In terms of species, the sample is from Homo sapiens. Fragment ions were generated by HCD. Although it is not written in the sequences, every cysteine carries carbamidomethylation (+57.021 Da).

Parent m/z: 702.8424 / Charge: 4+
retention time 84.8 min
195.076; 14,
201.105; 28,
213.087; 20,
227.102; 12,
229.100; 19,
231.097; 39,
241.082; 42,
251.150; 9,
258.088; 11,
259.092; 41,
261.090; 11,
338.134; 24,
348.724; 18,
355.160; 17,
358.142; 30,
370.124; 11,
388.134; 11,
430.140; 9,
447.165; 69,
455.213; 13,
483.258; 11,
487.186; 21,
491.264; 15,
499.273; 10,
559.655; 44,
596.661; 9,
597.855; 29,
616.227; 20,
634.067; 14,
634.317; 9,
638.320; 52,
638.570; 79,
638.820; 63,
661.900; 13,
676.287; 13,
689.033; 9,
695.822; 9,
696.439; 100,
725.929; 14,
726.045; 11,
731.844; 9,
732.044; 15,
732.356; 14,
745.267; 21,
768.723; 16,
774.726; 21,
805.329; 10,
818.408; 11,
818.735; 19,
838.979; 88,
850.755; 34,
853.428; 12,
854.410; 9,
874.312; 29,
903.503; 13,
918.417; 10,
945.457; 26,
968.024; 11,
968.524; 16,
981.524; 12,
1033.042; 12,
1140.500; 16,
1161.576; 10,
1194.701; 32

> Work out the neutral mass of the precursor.
Subtract 1.00728 from the m/z and multiply the result by 4: 2807.340 Da.

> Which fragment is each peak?
696.439 [y6], 348.724 [y6^2+], 1194.701 [y10], 597.855 [y10^2+], 661.900 [y11^2+ +K], 725.929 [y12^2+ +Q], 838.979 [y14^2+ +PE], 559.655 [y14^3+], 903.503 [y15^2+ +E], 968.024 [y16^2+ +E], 1161.576 [y19^2+ +EEE], 774.726 [y19^3+], 818.408 [y20^3+ +M], 850.755 [y21^3+ +P], 638.320 [y21^4+], 259.092 [b2 +EE], 487.186 [b4 +PM], 616.227 [b5 +E], 745.267 [b6 +E], 874.312 [b7 +E], 241.082 [b2-H2O], 338.134 [b3-H2O], 231.097 [a2], 201.105 [internal PM-CO], 227.102 [internal EP], 229.100 [internal PM], 258.088 [internal PC], 261.090 [internal ME], 355.160 [internal PEQ], 358.142 [internal EPM], 370.124 [internal EEE-H2O], 388.134 [internal EEE], 483.258 [internal PEQK], 499.273 [internal KPCL], 638.570 [y21^4+ iso1], 638.820 [y21^4+ iso2], 818.735 [y20^3+ iso1], 968.524 [y16^2+ iso1]

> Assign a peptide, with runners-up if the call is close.
EEPMEEEEEPEQKPCLKPTLRPI
Conf.: 99%
Not ruled out: none found